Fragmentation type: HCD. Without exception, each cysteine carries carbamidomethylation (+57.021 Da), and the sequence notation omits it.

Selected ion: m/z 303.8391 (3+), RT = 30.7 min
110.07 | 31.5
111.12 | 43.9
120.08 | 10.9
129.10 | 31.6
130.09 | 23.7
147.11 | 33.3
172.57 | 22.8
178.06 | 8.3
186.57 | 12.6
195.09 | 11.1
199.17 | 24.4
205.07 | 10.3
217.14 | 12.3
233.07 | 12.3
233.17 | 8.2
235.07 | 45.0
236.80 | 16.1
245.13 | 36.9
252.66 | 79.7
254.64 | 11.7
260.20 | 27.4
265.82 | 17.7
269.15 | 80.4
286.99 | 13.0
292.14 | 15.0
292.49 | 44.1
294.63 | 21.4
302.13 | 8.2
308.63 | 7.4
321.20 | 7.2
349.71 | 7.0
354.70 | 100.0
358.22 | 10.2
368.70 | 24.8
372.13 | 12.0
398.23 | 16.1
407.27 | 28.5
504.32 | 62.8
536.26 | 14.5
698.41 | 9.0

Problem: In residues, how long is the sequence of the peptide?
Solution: Length: 8 residues.

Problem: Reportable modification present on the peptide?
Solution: Negative.

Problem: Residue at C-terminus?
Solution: It is lysine (K).

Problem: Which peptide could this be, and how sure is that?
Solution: NPGHPFIK
Estimated confidence: almost certain

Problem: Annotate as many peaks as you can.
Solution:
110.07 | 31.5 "Imm-H"
111.12 | 43.9 "n/a"
120.08 | 10.9 "Imm-F"
129.10 | 31.6 "y1-H2O+"
130.09 | 23.7 "y1-NH3+"
147.11 | 33.3 "y1+"
172.57 | 22.8 "n/a"
178.06 | 8.3 "n/a"
186.57 | 12.6 "n/a"
195.09 | 11.1 "n/a"
199.17 | 24.4 "n/a"
205.07 | 10.3 "n/a"
217.14 | 12.3 "n/a"
233.07 | 12.3 "n/a"
233.17 | 8.2 "n/a"
235.07 | 45.0 "n/a"
236.80 | 16.1 "n/a"
245.13 | 36.9 "n/a"
252.66 | 79.7 "y4++"
254.64 | 11.7 "n/a"
260.20 | 27.4 "y2+"
265.82 | 17.7 "y7+++"
269.15 | 80.4 "n/a"
286.99 | 13.0 "n/a"
292.14 | 15.0 "internal PGH"
292.49 | 44.1 "n/a"
294.63 | 21.4 "n/a"
302.13 | 8.2 "n/a"
308.63 | 7.4 "n/a"
321.20 | 7.2 "y5++"
349.71 | 7.0 "y6++"
354.70 | 100.0 "n/a"
358.22 | 10.2 "internal PFI"
368.70 | 24.8 "n/a"
372.13 | 12.0 "n/a"
398.23 | 16.1 "y7++"
407.27 | 28.5 "y3+"
504.32 | 62.8 "y4+"
536.26 | 14.5 "internal PGHPF"
698.41 | 9.0 "y6+"